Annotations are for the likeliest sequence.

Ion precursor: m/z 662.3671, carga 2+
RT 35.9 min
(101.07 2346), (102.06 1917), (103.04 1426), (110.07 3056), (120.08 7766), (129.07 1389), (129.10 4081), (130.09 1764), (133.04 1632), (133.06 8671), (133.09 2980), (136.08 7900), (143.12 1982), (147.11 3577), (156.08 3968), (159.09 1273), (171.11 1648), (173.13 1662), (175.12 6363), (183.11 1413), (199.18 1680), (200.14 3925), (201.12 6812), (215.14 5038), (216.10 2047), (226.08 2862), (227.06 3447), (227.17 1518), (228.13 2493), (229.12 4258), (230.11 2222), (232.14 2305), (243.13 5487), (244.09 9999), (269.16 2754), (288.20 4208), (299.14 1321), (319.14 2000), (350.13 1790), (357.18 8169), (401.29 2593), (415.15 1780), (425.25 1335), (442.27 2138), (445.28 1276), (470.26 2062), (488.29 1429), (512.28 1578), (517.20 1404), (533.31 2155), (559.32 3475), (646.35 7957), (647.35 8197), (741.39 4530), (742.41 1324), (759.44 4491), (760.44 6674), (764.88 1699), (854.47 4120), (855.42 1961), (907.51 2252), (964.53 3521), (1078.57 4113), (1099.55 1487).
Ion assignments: b3 at 357.18 | b2 at 243.13 | a2 at 215.14 | y7 at 741.39 | y8 at 854.47 | y1 at 156.08 | imm H at 110.07 | y2 at 269.16 | imm Q at 101.07 | a4 at 442.27 | b4 at 470.26 | imm E at 102.06 | y5 at 512.28 | y4 at 425.25
Possible identities:
#1 IENIITQSGVIH: very high, 99%
Modifications: none
Chemical formula: C58H98N16O19
Backbone bonds with an ion: 8 of 11
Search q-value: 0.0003
Measured neutral mass: 1322.720 Da
Specificity: one end was not made by the enzyme
Residues the ladder does not order: I1-E2, T6-Q7, G9-V10

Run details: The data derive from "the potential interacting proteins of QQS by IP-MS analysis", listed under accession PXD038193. The biological source of the sample is Arabidopsis thaliana. Recorded for this sample: material: anthers; time: flower stage 12-15; genotype: wild type; extract: anti-FLAG immunoprecipitation. Protein cleavage by trypsin. MS/MS on LTQ, fragmentation by HCD.